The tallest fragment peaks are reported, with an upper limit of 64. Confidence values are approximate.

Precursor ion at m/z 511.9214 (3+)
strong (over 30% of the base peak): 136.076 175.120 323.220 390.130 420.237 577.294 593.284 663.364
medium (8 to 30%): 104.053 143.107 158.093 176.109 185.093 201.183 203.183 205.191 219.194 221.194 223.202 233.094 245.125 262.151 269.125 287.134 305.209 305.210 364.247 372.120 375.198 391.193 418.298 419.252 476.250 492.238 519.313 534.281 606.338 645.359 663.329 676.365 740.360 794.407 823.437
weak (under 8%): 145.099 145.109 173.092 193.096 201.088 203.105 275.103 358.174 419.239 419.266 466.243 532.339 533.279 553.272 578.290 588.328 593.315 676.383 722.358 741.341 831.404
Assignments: {"immonium M": 104.053, "y1-NH3": 158.093, "y1": 175.120, "y2-NH3": 245.125, "y2": 262.151, "intact tag": 305.210, "y3": 391.193, "b1": 420.237, "y4": 492.238, "b2": 519.313, "b3-H2O": 588.328, "y5": 593.284, "b3": 606.338, "b4-H2O": 645.359, "b4": 663.364, "y6-H2O": 722.358, "y6": 740.360, "b5": 794.407}
Shortlist: {"(itraq8)-DVSGMFTTESR": "high"}
PTMs: an iTRAQ 8-plex tag on the N-terminus | Chemical formula: C57[13C]7H104N17[15N]O23S | Share of listed intensity explained: 38% | From protein: Cleavage and polyadenylation specific factor 1 (CPSF1, A0ABI7VTB7) | Species: Felis catus | Neutral mass: 1532.742 Da | Order not fixed by the main ion series: none

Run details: The sample analysed here came from Felis catus. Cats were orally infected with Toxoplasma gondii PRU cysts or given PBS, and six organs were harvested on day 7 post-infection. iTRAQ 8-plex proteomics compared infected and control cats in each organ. Sample details: time: 7 days post-infection. The proteins underwent trypsin digestion. Spectra from TripleTOF 5600.